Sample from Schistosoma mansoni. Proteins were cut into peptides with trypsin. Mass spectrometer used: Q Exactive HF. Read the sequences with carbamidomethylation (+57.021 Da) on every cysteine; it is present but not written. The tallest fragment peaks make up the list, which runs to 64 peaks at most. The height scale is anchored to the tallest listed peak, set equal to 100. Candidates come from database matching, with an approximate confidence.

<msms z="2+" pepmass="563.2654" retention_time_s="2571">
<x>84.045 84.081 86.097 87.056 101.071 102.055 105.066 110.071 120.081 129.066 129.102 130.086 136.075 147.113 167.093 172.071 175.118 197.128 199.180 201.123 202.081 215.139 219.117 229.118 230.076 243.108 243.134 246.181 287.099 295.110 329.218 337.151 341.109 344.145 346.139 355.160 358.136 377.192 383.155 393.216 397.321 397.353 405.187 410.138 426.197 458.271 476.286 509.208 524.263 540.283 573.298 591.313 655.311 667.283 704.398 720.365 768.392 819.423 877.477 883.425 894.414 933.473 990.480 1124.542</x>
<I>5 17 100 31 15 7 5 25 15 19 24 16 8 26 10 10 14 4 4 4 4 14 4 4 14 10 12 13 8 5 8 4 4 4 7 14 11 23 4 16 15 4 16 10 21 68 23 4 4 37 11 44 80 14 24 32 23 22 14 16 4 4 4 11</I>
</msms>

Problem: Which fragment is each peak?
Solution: 147.113 -> y1 +K | 246.181 -> y2 +V | 393.216 -> y3 +M(ox) | 540.283 -> y4 +F | 655.311 -> y5 +D | 768.392 -> y6 +L | 883.425 -> y7 +D | 129.066 -> b2 +AG | 243.108 -> b3 +N | 358.136 -> b4 +D | 129.102 -> y1-H2O | 130.086 -> y1-NH3 | 329.218 -> y3-CH4SO | 476.286 -> y4-CH4SO | 591.313 -> y5-CH4SO | 704.398 -> y6-CH4SO | 819.423 -> y7-CH4SO | 990.480 -> y9-CH4SO | 341.109 -> b4-NH3 | 101.071 -> a2 | 287.099 -> internal-GND | 344.145 -> internal-DLD | 410.138 -> internal-DFM(ox) | 509.208 -> internal-DFM(ox)V | 84.081 -> imm K-NH3 | 86.097 -> imm L/I | 87.056 -> imm N | 120.081 -> imm F

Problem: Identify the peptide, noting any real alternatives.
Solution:
  AGNDLDFM(ox)VK, confident, 99%